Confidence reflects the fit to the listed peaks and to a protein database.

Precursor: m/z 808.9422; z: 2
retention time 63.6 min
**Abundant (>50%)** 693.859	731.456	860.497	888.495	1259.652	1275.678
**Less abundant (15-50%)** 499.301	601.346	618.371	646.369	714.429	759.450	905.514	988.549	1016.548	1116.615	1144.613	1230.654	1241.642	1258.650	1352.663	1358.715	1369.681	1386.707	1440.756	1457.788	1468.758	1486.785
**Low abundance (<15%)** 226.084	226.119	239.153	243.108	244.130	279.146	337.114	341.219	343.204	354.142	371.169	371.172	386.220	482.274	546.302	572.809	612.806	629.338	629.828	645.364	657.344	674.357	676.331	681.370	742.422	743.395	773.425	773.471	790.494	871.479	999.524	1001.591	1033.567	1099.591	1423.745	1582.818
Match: DWKARSLNFRIPN
Reliability: 90%
Intensity explained: 12% | Bonds covered: 5 of 12 | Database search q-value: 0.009 | Residues the ladder does not order: D1-A4, S6-N8, I11-N13
Fragment ions: y3 = 343.204, y4 = 499.301, y5 = 646.369, y9 = 1116.615, b5 = 657.344, y4-NH3 = 482.274, y5-NH3 = 629.338, y6-NH3 = 743.395, y9-NH3 = 1099.591, y12-H2O 2+ = 742.422

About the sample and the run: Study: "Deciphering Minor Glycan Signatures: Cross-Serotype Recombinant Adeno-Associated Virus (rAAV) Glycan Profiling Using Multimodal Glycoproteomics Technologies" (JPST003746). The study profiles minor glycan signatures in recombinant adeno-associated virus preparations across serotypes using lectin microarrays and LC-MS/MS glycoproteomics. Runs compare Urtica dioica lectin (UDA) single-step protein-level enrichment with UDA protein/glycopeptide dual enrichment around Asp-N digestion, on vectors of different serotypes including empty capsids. Sample details: organism: adeno-associated virus (recombinant vector); strain: AAV serotype 5; material: purified recombinant AAV vector preparation. The proteins had been digested by Asp-N. The instrument was timsTOF fleX MALDI-2.